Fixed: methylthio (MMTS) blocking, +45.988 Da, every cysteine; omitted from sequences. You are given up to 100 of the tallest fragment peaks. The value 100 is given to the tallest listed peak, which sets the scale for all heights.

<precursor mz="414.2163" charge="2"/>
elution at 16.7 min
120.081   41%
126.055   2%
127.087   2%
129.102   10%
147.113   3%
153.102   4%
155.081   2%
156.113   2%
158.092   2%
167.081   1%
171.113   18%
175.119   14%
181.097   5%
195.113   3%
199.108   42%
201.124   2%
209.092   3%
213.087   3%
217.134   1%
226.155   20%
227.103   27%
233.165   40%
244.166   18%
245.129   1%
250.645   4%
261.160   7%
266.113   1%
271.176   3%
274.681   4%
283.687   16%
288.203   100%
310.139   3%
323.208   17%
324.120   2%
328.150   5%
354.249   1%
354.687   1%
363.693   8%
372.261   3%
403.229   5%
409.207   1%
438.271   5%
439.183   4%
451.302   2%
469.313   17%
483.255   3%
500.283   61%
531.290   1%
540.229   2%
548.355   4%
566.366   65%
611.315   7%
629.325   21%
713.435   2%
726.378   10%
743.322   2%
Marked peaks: y(1) = 175.119; y(2) = 288.203; y(3) = 403.229; y(4) = 500.283; y(4)(2+) = 250.645; y(5) = 629.325; y(6) = 726.378; y(6)(2+) = 363.693; b(2) = 199.108; b(3) = 328.150; b(5) = 540.229; y(1)-NH3 = 158.092; y(2)-NH3 = 271.176; y(4)-NH3 = 483.255; y(5)-H2O = 611.315; y(6)-H2O(2+) = 354.687; b(2)-H2O = 181.097; b(3)-H2O = 310.139; a(2) = 171.113; int(PE-H2O) = 209.092; int(PD) = 213.087; int(PE) = 227.103; int(PEPD) = 439.183
Best match: TPEPDIR - 0.99
Modified residues: none | Formula: C35H58N10O13 | Calculated mass: 826.4185 Da | Matched intensity: 54% | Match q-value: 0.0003 | Protein: Adiponectin receptor protein 2 (ADIPOR2, Q86V24) | Residues: 14-20 | Taxon: Homo sapiens

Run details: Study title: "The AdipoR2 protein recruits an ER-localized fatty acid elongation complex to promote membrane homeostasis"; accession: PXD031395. Organisms in this study: Caenorhabditis elegans and Homo sapiens. Sample details: strain: HEK293; material: cells; genotype: HA::AdipoR2 stable expression; extract: anti-HA immunoprecipitate; method: Q Exactive HF, HCD. The proteins were cleaved with trypsin. Fragmentation | HCD.